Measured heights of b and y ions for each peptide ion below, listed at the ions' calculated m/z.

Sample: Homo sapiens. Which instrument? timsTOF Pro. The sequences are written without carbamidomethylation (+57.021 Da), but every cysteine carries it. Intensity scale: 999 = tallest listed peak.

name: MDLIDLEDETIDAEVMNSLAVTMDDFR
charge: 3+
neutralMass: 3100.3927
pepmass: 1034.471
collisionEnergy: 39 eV
mz_array: [437.214, 683.282, 700.321, 784.329, 883.398, 1154.551, 1315.086]
intensity_array: [834, 999, 412, 505, 639, 669, 876]
label: ["y3", "y5", "y12(2+)", "y6", "y7", "y10", "y23(2+)"]

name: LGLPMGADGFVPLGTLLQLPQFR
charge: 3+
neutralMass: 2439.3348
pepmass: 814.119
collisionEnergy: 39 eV
mz_array: [450.246, 547.299, 640.349, 643.385, 660.383, 755.376, 788.441, 812.397, 901.525, 959.466, 1014.609, 1030.553, 1058.534, 1172.679, 1382.815, 1539.824]
intensity_array: [252, 999, 747, 559, 621, 189, 433, 511, 464, 590, 205, 551, 724, 212, 315, 425]
label: ["y3", "y4", "b7", "y11(2+)", "y5", "b8", "y6", "b9", "y7", "b10", "y8", "y19(2+)", "b11", "y10", "y12", "b16"]

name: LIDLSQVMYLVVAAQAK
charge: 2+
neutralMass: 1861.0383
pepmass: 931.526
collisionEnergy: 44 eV
mz_array: [227.175, 342.202, 346.208, 417.246, 455.286, 488.283, 542.318, 587.351, 670.377, 686.420, 769.445, 799.504, 900.486, 962.567, 1063.549, 1093.607, 1176.633, 1192.676, 1407.766]
intensity_array: [504, 608, 634, 999, 634, 573, 547, 878, 956, 895, 643, 617, 200, 565, 712, 782, 695, 582, 643]
label: ["b2", "b3", "y3", "y4", "b4", "y5", "b5", "y6", "b6", "y7", "b7", "y8", "b8", "y9", "b9", "y10", "b10", "y11", "y13"]

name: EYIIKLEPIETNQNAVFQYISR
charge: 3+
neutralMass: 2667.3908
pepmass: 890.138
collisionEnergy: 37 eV
mz_array: [293.113, 406.197, 538.298, 665.369, 666.357, 670.341, 760.460, 813.425, 878.959, 889.503, 890.455, 912.494, 983.531, 1097.574, 1188.650]
intensity_array: [966, 611, 595, 949, 347, 999, 627, 999, 867, 595, 495, 644, 182, 116, 644]
label: ["b2", "b3", "y4", "b11(2+)", "y5", "y11(2+)", "b6", "y6", "b15(2+)", "b7", "y15(2+)", "y7", "y8", "y9", "y20(2+)"]

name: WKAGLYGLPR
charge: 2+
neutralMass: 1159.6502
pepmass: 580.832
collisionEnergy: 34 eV
mz_array: [385.256, 386.219, 442.277, 556.324, 605.341, 718.425, 775.446, 846.483, 974.578, 986.546]
intensity_array: [377, 631, 549, 205, 876, 336, 655, 999, 704, 336]
label: ["y3", "b3", "y4", "b5", "y5", "y6", "y7", "y8", "y9", "b9"]